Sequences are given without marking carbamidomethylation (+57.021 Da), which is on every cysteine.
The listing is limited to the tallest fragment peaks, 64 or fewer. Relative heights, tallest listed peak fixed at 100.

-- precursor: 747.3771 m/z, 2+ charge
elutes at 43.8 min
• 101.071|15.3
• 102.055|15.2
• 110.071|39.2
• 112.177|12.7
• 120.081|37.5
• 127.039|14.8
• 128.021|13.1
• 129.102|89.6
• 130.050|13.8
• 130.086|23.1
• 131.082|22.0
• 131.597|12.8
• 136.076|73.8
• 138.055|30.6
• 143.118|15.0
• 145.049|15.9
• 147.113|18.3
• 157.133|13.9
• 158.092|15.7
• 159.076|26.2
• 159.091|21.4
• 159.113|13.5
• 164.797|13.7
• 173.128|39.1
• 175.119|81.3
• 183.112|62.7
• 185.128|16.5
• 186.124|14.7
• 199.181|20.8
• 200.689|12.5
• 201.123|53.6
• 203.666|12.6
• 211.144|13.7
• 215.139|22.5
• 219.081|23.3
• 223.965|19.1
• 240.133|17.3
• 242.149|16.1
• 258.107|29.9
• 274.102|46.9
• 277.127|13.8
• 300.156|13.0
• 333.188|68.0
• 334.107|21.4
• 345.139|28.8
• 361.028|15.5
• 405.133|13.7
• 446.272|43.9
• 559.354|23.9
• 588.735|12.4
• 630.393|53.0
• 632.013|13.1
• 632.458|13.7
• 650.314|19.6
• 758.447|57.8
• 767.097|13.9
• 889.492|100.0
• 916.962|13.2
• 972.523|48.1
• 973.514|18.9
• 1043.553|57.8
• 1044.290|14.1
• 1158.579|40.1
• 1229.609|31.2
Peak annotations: {"y(1) +R": 175.119, "y(3) +GT": 333.188, "y(4) +L": 446.272, "y(5) +L": 559.354, "y(6) +A": 630.393, "y(7) +Q": 758.447, "y(8) +M": 889.492, "b(2) +IS": 201.123, "y(1)-NH3": 158.092, "y(9)-CH4SO": 972.523, "b(2)-H2O": 183.112, "a(2)": 173.128, "int. ADA": 258.107, "int. SAD": 274.102, "int. DAM(ox)": 334.107, "int. SADA": 345.139, "immonium Q": 101.071}
Best candidate: ISADAM(ox)MQALLGTR 0.99
PTMs: oxidation on M6; Calculated monoisotopic mass: 1492.7378 Da; Precursor mass error: +1.2 ppm; Cleavages seen: 8 of 13; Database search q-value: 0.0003; Neutral mass: 1492.740 Da; Residues the ladder does not order: I1-S2, A3-M6, G12-T13

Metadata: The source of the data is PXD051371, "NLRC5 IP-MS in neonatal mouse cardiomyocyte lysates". The sample comes from Mus musculus. Lysates immunoprecipitated with anti-NLRC5 or rabbit IgG on protein A/G magnetic beads, SDS-PAGE, digestion; nanoLC C18 60 min gradient on Easy nLC 1200, data-dependent acquisition on Q Exactive HF. The enzyme used for digestion was trypsin. Mass spectrometer: Q Exactive HF. Fragmentation method: HCD.